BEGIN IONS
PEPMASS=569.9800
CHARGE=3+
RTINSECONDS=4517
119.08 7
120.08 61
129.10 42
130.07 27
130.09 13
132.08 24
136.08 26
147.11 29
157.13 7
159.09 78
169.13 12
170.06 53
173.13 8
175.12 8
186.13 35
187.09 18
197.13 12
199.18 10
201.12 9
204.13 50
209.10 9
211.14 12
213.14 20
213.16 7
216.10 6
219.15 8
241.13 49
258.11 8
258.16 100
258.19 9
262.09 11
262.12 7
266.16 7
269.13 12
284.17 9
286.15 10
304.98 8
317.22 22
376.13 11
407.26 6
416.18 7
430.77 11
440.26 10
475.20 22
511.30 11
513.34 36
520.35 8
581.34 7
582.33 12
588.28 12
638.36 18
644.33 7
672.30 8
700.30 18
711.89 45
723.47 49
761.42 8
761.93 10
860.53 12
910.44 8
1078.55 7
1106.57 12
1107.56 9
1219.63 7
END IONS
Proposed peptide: WVFNTEAHPLPVIGK
Reliability: 0.99
Modifications: none | Chemical formula: C82H122N20O20 | Error: +2.2 ppm | Explained intensity: 56% | Bonds covered: 10 of 14 | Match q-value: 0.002 | Measured neutral mass: 1706.918 Da | Peptide ends: one end was not made by the enzyme | Stretches of unproven order: T5-A7, P9-L10, P11-V12
Annotated peaks: 120.08 -> immonium F; 129.10 -> y1-H2O; 130.09 -> y1-NH3; 147.11 -> y1; 159.09 -> immonium W; 169.13 -> int(PV-CO); 197.13 -> int(PV); 204.13 -> y2; 209.10 -> int(AH); 211.14 -> int(PL); 213.16 -> int(VI); 216.10 -> int(NT); 258.16 -> a2; 262.12 -> int(FN); 286.15 -> b2; 317.22 -> y3; 407.26 -> int(PLPV); 430.77 -> y8++; 513.34 -> y5; 520.35 -> int(PLPVI); 581.34 -> y11++; 638.36 -> y12++; 711.89 -> y13++; 723.47 -> y7; 761.42 -> y14++; 761.93 -> y14++ 13C; 860.53 -> y8

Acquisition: The enzyme used for digestion was trypsin. Mass spectrometer Q Exactive HF-X, fragmentation HCD.